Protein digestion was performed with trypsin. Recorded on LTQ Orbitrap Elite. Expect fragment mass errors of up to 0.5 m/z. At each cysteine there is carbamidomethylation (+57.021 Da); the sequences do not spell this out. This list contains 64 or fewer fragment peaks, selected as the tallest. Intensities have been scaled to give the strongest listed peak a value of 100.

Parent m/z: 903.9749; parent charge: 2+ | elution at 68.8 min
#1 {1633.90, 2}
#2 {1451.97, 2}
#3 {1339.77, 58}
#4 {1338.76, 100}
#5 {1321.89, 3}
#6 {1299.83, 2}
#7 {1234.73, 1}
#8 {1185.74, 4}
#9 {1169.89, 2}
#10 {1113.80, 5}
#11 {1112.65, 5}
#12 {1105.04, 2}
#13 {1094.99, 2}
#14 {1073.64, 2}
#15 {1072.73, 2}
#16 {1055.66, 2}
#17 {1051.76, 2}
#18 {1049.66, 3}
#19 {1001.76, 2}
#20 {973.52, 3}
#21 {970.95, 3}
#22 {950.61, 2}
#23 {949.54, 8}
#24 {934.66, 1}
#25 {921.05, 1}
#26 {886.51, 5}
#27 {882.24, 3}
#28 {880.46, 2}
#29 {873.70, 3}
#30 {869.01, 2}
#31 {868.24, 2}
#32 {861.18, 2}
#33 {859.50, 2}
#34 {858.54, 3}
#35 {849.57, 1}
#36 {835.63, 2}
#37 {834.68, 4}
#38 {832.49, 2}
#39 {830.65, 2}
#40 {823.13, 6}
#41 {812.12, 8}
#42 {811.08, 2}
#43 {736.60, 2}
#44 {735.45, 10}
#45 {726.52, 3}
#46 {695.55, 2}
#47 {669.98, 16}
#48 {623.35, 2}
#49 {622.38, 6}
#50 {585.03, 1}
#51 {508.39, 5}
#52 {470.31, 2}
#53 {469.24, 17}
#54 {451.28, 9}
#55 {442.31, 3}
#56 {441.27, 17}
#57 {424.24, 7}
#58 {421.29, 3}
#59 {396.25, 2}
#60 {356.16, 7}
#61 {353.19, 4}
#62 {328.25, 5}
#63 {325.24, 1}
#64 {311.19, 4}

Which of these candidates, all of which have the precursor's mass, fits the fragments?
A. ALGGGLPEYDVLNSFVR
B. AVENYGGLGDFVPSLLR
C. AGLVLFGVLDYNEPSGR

Selected: A, ALGGGLPEYDVLNSFVR. The matched b and y ions number 21 for A, 3 for B and 2 for C.

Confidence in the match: almost certain, 99%
Matched peaks: a5 (328.25); b5 (356.16); y3 (421.29); a6 (441.27); b6-H2O (451.28); b6 (469.24); b6 iso1 (470.31); y4 (508.39); y5 (622.38); y5 iso1 (623.35); y11 2+ (669.98); y12 2+ (726.52); y6 (735.45); y6 iso1 (736.60); y15 2+ (812.12); y7 (834.68); y7 iso1 (835.63); b9 (858.54); y8 (949.54); y8 iso1 (950.61); b10 (973.52); b11 (1072.73); y9 (1112.65); b12 (1185.74); y11 (1338.76); y11 iso1 (1339.77)